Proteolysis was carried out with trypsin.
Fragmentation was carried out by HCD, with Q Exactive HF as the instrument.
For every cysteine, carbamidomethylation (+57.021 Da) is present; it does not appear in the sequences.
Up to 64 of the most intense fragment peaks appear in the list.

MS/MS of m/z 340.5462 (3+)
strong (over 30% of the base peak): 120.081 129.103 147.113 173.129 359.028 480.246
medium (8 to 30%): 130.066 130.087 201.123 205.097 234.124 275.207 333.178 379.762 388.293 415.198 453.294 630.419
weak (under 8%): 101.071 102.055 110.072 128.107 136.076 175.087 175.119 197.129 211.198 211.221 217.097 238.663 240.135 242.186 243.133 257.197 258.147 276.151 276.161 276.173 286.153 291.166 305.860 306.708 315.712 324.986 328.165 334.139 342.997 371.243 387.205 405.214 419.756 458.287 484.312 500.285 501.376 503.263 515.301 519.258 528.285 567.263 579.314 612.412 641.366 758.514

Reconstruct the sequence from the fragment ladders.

Neutral mass 1018.617 Da (precursor m/z 340.5462, 3+).

The y-ion series, read from the C-terminus, with a start of 19.018 (water plus a proton):
y1 147.113: +128.095 = K
y2 275.207: +128.094 = K
y3 388.293: +113.086 = L/I
y4 501.376: +113.083 = L/I
y5 630.419: +129.043 = E
y6 758.514: +128.095 = K
Gap between the last y ion and the whole peptide (MH+): 261.11 = a gap that may be F + N (this step gives no order)

These steps get as far as {261.11}KELLKK, leaving the gaps open. Mass does not tell L from I, so L stands for either.

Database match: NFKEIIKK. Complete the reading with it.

NF accounts for the 261.11 gap (calc. 261.111).
Calculated mass 1018.618 Da; observed 1018.617 Da.

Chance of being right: 99%
Peaks accounted for:
m/z 102.055: Imm-E
m/z 120.081: Imm-F
m/z 129.103: y1-H2O
m/z 130.087: y1-NH3
m/z 147.113: y1
m/z 234.124: a2
m/z 257.197: y2-H2O
m/z 275.207: y2
m/z 306.708: y5-H2O++
m/z 315.712: y5++
m/z 371.243: y6-NH3++
m/z 379.762: y6++
m/z 387.205: int. FKE-H2O
m/z 388.293: y3
m/z 405.214: int. FKE
m/z 453.294: y7++
m/z 484.312: int. KEII
m/z 501.376: y4
m/z 519.258: b4
m/z 612.412: y5-H2O
m/z 630.419: y5
m/z 758.514: y6